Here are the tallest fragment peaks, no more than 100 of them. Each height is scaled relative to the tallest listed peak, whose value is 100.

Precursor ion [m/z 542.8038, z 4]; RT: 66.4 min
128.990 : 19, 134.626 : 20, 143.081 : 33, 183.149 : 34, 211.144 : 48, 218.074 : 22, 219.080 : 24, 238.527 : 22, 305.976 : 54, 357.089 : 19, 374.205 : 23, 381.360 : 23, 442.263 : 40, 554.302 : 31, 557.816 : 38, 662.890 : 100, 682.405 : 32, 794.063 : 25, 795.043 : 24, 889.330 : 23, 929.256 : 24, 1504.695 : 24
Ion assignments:
  662.89 y11++
  442.26 y11+++
  557.82 y9++
  682.41 y5
  554.30 y4
  219.08 b2
  374.21 internal PLY
Best hit: SMLDQLGVPLYAVVKEHIR
Match probability: 90%
Elemental formula: C98H162N26O27S | Calculated monoisotopic mass: 2167.1823 Da | Mass error: +1.7 ppm | Bonds covered: 5 of 18 | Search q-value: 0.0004 | Observed mass: 2167.186 Da | Stretches of unproven order: S1-M2, L3-V8, P9-L10, Y11-V14, E16-R19

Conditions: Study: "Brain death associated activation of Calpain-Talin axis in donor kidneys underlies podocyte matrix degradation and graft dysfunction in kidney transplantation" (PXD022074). Biological source: Homo sapiens. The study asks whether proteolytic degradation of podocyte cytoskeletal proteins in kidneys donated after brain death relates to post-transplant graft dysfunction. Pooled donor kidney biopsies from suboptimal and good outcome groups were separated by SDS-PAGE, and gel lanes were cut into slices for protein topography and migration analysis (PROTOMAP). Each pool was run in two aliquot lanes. Sample details: run type: fraction series; material: kidney cortex biopsy, pooled; fraction: gel slice 20. The digesting enzyme was trypsin. Mass spectrometer used: Q Exactive HF.